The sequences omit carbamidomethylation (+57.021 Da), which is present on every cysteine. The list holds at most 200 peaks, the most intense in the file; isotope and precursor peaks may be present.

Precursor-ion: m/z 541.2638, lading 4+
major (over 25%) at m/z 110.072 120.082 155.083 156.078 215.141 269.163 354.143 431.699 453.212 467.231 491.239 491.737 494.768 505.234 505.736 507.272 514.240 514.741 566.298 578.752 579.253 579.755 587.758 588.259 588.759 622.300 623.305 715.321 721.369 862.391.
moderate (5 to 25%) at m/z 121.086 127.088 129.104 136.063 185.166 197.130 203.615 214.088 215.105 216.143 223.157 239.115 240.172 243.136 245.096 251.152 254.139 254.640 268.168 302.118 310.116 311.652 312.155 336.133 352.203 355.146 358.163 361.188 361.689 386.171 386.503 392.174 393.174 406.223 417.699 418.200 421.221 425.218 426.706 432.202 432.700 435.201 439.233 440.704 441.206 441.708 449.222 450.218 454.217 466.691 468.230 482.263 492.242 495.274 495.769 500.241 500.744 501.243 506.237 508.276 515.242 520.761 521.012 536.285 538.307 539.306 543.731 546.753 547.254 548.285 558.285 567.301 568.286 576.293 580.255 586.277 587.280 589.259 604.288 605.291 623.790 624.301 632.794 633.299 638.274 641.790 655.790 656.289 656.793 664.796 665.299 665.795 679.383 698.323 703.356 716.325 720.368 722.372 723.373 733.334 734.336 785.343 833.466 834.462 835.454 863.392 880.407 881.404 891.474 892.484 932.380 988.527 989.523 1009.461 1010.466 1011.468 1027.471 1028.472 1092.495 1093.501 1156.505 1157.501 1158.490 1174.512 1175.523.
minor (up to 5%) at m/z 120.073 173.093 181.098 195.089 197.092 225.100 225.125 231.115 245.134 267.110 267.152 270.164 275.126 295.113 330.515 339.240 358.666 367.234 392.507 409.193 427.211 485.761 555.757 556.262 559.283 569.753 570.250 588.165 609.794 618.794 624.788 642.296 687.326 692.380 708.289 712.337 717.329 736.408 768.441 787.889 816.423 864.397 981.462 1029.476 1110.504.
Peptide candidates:
1. ELSHHEFFM(ox)PGLVDTHIH	0.99
Modified residues: oxidation on M9
Monoisotopic mass: 2161.0051 Da
Precursor error: +9.7 ppm
Backbone bonds with an ion: 15 of 17
Organism: Homo sapiens
Matched peaks: 110.072 is imm(H), 120.082 is imm(F), 121.086 is imm(F) M+1, 127.088 is internal PG-28, 155.083 is internal PG, 156.078 is y1, 203.615 is y3^2, 215.105 is internal VD, 215.141 is a2, 216.143 is a2 M+1, 225.100 is internal SH, 225.125 is b2-18, 239.115 is internal TH, 243.136 is b2, 245.096 is internal M(ox)P, 245.134 is y4-18^2, 251.152 is y2-18, 254.139 is y4^2, 254.640 is y4^2 M+1, 267.110 is internal HE, 268.168 is internal PGL, 269.163 is y2, 270.164 is y2 M+1, 275.126 is internal HH, 295.113 is internal FM(ox), 302.118 is internal M(ox)PG, 311.652 is y5^2, 312.155 is y5^2 M+1, 336.133 is internal DTH-18, 352.203 is internal THI, 354.143 is internal DTH, 355.146 is internal DTH M+1, 358.163 is b6-18^2, 358.666 is b6-18^2 M+1, 361.188 is y6^2, 361.689 is y6^2 M+1, 367.234 is internal PGLV, 392.174 is b9^3, 392.507 is b9^3 M+1, 406.223 is y3, 431.699 is b7-18^2, 432.202 is b7-18^2 M+1, 432.700 is b7-18^2 M+2, 439.233 is a4, 440.704 is b7^2, 441.206 is b7^2 M+1, 441.708 is b7^2 M+2, 449.222 is b4-18, 453.212 is internal VDTH, 454.217 is internal VDTH M+1, 467.231 is b4, 482.263 is internal PGLVD, 485.761 is y9-18^2, 494.768 is y9^2, 495.274 is y9^2 M+1, 505.234 is b8-18^2, 505.736 is b8-18^2 M+1, 506.237 is b8-18^2 M+2, 507.272 is y4, 508.276 is y4 M+1, 514.240 is b8^2, 514.741 is b8^2 M+1, 515.242 is b8^2 M+2, 536.285 is y10-64^2, 568.286 is y10^2, 576.293 is a5, 578.752 is b9-18^2, 579.253 is b9-18^2 M+1, 579.755 is b9-18^2 M+2, 580.255 is b9-18^2 M+3, 586.277 is b15^3, 587.758 is b9^2, 588.259 is b9^2 M+1, 588.759 is b9^2 M+2, 589.259 is b9^2 M+3, 604.288 is b5, 605.291 is b5 M+1, 622.300 is y5, 623.305 is y5 M+1, 655.790 is b11-18^2, 656.289 is b11-18^2 M+1, 656.793 is b11-18^2 M+2, 664.796 is b11^2, 665.299 is b11^2 M+1, 665.795 is b11^2 M+2, 703.356 is y6-18, 712.337 is b12-18^2, 715.321 is b6-18, 716.325 is b6-18 M+1, 717.329 is b6-18 M+2, 721.369 is y6, 722.372 is y6 M+1, 723.373 is y6 M+2, 733.334 is b6, 734.336 is b6 M+1, 862.391 is b7-18, 863.392 is b7-18 M+1, 864.397 is b7-18 M+2, 880.407 is b7, 881.404 is b7 M+1, 891.474 is y8, 892.484 is y8 M+1, 988.527 is y9, 989.523 is y9 M+1, 1009.461 is b8-18, 1010.466 is b8-18 M+1, 1011.468 is b8-18 M+2, 1027.471 is b8, 1028.472 is b8 M+1, 1029.476 is b8 M+2, 1110.504 is b9-64, 1156.505 is b9-18, 1157.501 is b9-18 M+1, 1174.512 is b9, 1175.523 is b9 M+1

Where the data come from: The biological source of the sample is Homo sapiens. The fragmentation method was HCD.